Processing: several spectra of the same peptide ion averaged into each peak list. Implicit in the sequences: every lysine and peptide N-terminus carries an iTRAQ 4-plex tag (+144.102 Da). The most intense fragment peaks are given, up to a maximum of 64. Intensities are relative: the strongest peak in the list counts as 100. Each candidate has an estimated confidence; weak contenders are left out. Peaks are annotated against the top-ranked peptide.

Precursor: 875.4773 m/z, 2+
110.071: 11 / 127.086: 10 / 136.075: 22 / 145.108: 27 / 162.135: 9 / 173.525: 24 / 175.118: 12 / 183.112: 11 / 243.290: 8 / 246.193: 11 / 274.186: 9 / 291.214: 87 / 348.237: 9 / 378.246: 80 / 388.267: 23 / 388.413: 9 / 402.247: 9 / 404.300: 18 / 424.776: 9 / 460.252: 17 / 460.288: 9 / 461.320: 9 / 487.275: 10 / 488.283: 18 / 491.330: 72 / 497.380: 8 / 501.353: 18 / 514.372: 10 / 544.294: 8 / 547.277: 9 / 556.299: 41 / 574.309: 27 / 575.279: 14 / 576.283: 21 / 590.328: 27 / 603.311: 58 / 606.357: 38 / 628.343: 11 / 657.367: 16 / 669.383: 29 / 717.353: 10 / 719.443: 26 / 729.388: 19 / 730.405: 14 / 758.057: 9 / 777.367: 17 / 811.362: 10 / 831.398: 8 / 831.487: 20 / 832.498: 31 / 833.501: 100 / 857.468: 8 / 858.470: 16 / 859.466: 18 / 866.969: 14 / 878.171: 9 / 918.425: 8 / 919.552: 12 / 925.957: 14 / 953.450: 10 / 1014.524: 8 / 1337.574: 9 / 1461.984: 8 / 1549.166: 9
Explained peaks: y1 = 291.214, y2 = 378.246, y3 = 491.330, y4 = 606.357, y5 = 719.443, y7 = 919.552, y7^2 = 460.288, b3 = 488.283, b4 = 603.311, b5 = 717.353, b6 = 831.398, b7 = 918.425, y1-NH3 = 274.186, prec-NH3^2 = 866.969, intact tag = 145.108
Suggested sequence: ITEDNNSLLDISK
Assignment confidence: confident
Molecular formula: C69[13C]6H128N18[15N]2O27 | Theoretical neutral mass: 1748.9400 Da | Intensity explained: 37% | Bonds covered: 10 of 12

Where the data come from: The sample is from Plasmodium falciparum. Fragmentation = HCD.